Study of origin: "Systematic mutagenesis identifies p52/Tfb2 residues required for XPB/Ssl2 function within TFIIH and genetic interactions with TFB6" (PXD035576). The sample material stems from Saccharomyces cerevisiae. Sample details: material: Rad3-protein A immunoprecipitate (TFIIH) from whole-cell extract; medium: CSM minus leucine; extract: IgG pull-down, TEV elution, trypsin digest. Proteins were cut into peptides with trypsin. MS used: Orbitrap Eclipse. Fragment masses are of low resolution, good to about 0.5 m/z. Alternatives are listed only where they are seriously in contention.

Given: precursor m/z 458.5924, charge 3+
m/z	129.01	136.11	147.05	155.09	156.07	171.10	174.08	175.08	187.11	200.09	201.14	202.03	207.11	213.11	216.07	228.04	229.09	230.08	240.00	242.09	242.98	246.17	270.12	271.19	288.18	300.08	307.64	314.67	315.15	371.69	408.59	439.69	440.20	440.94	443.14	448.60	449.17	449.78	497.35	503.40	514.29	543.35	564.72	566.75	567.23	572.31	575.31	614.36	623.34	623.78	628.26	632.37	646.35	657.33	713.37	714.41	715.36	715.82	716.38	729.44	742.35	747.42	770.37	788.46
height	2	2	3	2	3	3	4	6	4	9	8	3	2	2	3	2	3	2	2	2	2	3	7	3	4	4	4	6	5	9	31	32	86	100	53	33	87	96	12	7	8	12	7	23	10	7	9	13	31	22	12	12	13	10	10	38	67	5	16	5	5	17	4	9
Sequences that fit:
- KLASNLDEEKVK	high
Mods: none
Precursor mass error: -0.6 ppm
Protein: Protein SCP160 (SCP160, P06105)
Position in protein: 322-333
Protein's organism: Saccharomyces cerevisiae
Measured neutral mass: 1372.755 Da
Assigned peaks: 147.05: y1, 246.17: y2, 371.69: b7(2+), 497.35: b5-NH3, 503.40: y4, 514.29: b5, 566.75: y10(2+), 623.34: y11(2+), 632.37: y5, 742.35: b7, 747.42: y6